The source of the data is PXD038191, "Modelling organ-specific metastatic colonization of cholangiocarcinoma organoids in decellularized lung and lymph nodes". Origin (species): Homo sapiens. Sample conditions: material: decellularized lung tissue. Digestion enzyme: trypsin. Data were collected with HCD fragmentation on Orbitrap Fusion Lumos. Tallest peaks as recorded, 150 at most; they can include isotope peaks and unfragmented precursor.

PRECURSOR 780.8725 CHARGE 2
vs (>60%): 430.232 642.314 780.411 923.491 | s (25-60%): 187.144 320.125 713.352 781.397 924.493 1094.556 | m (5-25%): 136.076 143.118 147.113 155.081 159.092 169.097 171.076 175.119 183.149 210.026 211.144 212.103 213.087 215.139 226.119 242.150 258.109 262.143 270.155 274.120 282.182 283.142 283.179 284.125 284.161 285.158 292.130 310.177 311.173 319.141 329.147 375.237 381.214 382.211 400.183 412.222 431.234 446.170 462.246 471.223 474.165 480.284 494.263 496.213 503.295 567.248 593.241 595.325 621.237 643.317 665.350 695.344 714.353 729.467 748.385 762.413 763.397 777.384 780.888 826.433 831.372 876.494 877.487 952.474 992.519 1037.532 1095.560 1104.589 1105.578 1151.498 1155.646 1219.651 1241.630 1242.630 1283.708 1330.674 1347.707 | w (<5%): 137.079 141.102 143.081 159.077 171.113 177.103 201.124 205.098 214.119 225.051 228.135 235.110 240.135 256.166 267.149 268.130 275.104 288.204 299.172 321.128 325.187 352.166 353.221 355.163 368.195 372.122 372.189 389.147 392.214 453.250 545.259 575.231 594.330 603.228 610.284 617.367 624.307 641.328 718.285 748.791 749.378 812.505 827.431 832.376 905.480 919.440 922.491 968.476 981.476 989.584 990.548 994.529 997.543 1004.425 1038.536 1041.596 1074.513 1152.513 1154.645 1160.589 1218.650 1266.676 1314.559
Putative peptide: DGFFGNPLAPN(deam)PADK
Posterior probability: 99%
Formula: C71H101N17O23
Explained intensity: 48%
Bond coverage: 11 of 14
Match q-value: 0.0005
Source protein: Laminin subunit gamma-1 (LAMC1, P11047)
Location: 866-880
Protein's organism: Homo sapiens
Explained peaks: [(141.10, "internal AP-CO"), (147.11, "y1"), (169.10, "internal AP"), (177.10, "internal GF-CO"), (183.15, "internal PL-CO"), (205.10, "internal GF"), (211.14, "internal PL"), (212.10, "internal NP"), (213.09, "internal PN(deam)"), (262.14, "y2"), (282.18, "internal PLA"), (284.13, "internal APN(deam)"), (292.13, "a3"), (319.14, "internal FGN"), (320.13, "b3"), (321.13, "b3 M+1"), (325.19, "internal NPL"), (352.17, "internal GFF"), (382.21, "internal GNPL"), (412.22, "y4-H2O"), (430.23, "y4"), (431.23, "y4 M+1"), (462.25, "y9++"), (494.26, "internal PLAPN(deam)"), (545.26, "y5"), (621.24, "b6-NH3"), (624.31, "y6-H2O"), (642.31, "y6"), (643.32, "y6 M+1"), (695.34, "y7-H2O"), (713.35, "y7"), (714.35, "y7 M+1"), (718.29, "b7-NH3"), (826.43, "y8"), (827.43, "y8 M+1"), (831.37, "b8-NH3"), (832.38, "b8-NH3 M+1"), (905.48, "y9-H2O"), (919.44, "b9"), (923.49, "y9"), (924.49, "y9 M+1"), (1037.53, "y10"), (1038.54, "y10 M+1"), (1094.56, "y11"), (1095.56, "y11 M+1"), (1241.63, "y12"), (1242.63, "y12 M+1")]